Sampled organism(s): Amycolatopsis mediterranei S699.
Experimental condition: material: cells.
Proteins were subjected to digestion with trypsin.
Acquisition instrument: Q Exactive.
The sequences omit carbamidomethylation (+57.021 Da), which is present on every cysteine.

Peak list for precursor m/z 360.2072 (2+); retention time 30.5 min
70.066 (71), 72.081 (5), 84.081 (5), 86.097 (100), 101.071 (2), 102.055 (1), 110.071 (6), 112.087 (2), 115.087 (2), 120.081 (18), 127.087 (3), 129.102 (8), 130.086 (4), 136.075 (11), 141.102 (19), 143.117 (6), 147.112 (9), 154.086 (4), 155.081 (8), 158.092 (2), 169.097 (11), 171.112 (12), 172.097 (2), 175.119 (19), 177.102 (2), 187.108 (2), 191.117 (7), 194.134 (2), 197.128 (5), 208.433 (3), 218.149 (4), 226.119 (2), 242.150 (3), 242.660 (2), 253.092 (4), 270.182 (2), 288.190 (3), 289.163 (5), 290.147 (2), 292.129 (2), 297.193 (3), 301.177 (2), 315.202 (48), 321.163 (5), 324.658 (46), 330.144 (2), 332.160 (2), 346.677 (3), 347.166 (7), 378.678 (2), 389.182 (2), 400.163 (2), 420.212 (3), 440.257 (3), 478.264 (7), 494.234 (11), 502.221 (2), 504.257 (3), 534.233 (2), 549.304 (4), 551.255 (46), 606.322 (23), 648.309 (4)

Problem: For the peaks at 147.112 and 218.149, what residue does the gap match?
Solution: Delta = 71.037; match: alanine (A) (residue mass 71.037).

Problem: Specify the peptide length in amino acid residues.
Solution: 7 amino acid residues.

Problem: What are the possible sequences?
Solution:
1. LGAYPAK: 99%

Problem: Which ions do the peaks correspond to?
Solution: 70.066 imm(P), 84.081 imm(K-NH3), 86.097 imm(L/I), 129.102 y1-H2O, 130.086 y1-NH3, 136.075 imm(Y), 143.117 a2, 147.112 y1, 171.112 b2, 218.149 y2, 242.150 b3, 292.129 internal GAY, 297.193 y3-H2O, 315.202 y3, 332.160 internal AYP, 389.182 internal GAYP, 478.264 y4, 549.304 y5, 606.322 y6
Likely also present: APGFGDR, charge 2, m/z 360.18; its peaks: 169.097 b2, 175.119 y1, 226.119 b3, 290.147 y2, 347.166 y3, 494.234 y4, 551.255 y5, 648.309 y6